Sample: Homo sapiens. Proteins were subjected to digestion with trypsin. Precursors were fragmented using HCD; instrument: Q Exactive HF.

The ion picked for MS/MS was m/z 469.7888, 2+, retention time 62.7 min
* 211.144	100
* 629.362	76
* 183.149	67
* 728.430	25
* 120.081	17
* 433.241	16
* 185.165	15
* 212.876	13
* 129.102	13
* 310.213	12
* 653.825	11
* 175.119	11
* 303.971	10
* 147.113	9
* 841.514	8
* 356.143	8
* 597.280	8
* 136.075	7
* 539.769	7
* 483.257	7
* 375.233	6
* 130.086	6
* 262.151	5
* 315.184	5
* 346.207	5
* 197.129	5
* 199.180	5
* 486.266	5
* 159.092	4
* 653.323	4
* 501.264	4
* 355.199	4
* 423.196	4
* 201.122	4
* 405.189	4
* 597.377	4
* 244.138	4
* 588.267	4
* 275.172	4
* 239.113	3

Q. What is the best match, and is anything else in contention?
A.
1. PLVPVSAQK - 99%

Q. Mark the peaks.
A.
211.14 b2
629.36 y6
183.15 a2
728.43 y7
433.24 y4
129.10 y1-H2O
310.21 b3
147.11 y1
841.51 y8
483.26 internal PVSAQ
130.09 y1-NH3
315.18 y6 2+
346.21 y3
197.13 internal VP
355.20 internal PVSA
275.17 y2